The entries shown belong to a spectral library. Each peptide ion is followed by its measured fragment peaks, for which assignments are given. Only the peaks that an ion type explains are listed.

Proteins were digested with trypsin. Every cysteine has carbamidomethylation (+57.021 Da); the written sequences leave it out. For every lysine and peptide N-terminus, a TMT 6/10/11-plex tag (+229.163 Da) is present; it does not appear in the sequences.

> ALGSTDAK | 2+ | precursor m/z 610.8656
230.170 55 cleaved tag
301.202 9 b1
414.294 12 b2
447.310 50 y2
558.343 100 b4
562.333 4 y3
601.859 12 parent-H2O++
659.391 6 b5
663.389 13 y4
750.417 11 y5
774.422 32 b6
845.468 3 b7
920.521 26 y7
Certainty: very high, 99%

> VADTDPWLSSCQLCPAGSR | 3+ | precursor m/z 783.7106
133.041 8 immonium C(cam)
159.090 82 immonium W
284.140 14 int PW
289.094 5 int CQ
376.130 6 int SCQ
402.180 6 int CQL
487.259 32 y5
559.733 8 y10-NH3++
616.350 14 b4
647.285 29 y6
731.376 100 b5
760.377 34 y7
809.879 8 y14++
828.430 13 b6
888.439 11 y8
1014.517 15 b7
1048.460 15 y9
1127.591 8 b8
1135.488 17 y10
1222.526 20 y11
1283.648 5 b10-H2O
1335.600 9 y12
Certainty: very high, 99%

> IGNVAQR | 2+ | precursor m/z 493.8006
112.086 6 immonium R-NH3
157.107 3 y1-H2O
158.091 21 y1-NH3
175.118 100 y1
230.170 70 cleaved tag
271.139 7 int GNV
285.156 2 int NVA
286.152 6 y2-NH3
303.178 2 y2
315.259 6 a1
342.174 2 int GNVA
343.252 5 b1
357.188 4 y3-NH3
374.212 2 y3
400.274 5 b2
456.255 1 y4-NH3
473.285 3 y4
484.793 2 parent-H2O++
485.290 3 parent-NH3++
486.323 7 a3
514.317 34 b3
570.299 3 y5-NH3
585.391 18 a4
587.324 2 y5
613.386 26 b4
627.322 2 y6-NH3
644.346 23 y6
656.427 5 a5
667.399 2 b5-NH3
684.423 22 b5
Certainty: very high, 99%